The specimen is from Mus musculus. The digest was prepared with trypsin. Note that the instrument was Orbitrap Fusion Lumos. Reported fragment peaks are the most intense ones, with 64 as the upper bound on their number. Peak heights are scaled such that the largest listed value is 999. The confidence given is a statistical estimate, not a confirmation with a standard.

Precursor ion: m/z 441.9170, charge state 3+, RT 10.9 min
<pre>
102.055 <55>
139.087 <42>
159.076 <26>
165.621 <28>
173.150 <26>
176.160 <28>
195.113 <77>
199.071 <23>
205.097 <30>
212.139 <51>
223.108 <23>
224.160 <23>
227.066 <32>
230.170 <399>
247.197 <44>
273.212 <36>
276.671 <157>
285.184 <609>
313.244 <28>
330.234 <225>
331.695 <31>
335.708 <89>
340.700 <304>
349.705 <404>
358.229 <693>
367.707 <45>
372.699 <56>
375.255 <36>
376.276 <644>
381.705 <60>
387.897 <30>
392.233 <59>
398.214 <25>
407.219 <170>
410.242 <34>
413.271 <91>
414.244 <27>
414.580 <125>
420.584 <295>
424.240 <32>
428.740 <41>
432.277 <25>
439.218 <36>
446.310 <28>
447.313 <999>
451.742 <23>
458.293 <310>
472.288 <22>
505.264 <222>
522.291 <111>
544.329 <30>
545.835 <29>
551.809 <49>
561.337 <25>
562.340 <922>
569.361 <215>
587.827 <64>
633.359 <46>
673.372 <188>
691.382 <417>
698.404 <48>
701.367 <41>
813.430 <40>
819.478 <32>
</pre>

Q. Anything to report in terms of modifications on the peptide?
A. Yes (oxidation on M2, a TMT 6/10/11-plex tag on K3 and a TMT 6/10/11-plex tag on K7).

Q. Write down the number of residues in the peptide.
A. The peptide has 7 residues.

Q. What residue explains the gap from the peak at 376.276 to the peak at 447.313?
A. Observed difference: 71.037. Matching residue: alanine (A). Residue mass: 71.037.

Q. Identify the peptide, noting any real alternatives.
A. QM[+15.9949]K[+229.1629]EDAK[+229.1629] (confidence 90%)

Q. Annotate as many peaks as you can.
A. 102.055 -> imm E; 224.160 -> y2++; 230.170 -> intact tag; 372.699 -> b4-H2O++; 376.276 -> y1; 381.705 -> b4++; 420.584 -> precursor-CH4SO+++; 439.218 -> b5++; 447.313 -> y2; 544.329 -> y3-H2O; 562.340 -> y3; 569.361 -> b3-CH4SO; 633.359 -> b3; 673.372 -> y4-H2O; 691.382 -> y4; 698.404 -> b4-CH4SO; 813.430 -> b5-CH4SO

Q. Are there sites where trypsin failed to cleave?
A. Uncut after K3; total 1.

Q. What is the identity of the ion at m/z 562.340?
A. m/z 562.340, ion y3, the last 3 residues (DAK), charge 1+.

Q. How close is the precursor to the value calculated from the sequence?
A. Referenced to the computed m/z of 441.9163, the error is +1.7 ppm.